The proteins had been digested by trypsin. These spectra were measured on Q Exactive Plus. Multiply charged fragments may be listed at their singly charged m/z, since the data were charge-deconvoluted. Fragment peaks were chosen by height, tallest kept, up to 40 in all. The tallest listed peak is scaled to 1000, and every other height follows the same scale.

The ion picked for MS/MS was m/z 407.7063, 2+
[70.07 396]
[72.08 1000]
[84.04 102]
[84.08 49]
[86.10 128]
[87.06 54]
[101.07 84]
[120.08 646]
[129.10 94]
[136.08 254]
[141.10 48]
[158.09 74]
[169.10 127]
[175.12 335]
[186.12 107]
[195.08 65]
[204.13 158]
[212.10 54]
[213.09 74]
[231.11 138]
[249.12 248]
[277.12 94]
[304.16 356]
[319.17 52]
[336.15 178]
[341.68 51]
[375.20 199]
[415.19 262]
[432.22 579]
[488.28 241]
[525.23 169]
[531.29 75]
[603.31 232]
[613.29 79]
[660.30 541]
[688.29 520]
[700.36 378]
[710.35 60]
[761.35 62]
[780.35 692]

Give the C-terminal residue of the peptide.
Arginine, R.

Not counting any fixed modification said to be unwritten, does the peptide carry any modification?
Modifications to report: none.

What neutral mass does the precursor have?
That works out to 813.398 Da: (m/z − 1.00728) × 2.

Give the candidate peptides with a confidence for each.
{"NPDLAER": 0.99}

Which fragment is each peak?
175.12 y1+ +R
304.16 y2+ +E
375.20 y3+ +A
488.28 y4+ +L
603.31 y5+ +D
700.36 y6+ +P
212.10 b2+ +NP
158.09 y1-NH3+
341.68 y6-H2O++
195.08 b2-NH3+
87.06 a1+
70.07 imm P
84.04 imm E-H2O
86.10 imm L/I

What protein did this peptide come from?
DUF4374 domain-containing protein (SAMN05444388_10724, A0A1M5QH71), residues 176 to 182; the same sequence is also encoded elsewhere (other genes: 1).

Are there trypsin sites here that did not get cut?
No.

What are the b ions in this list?
b2.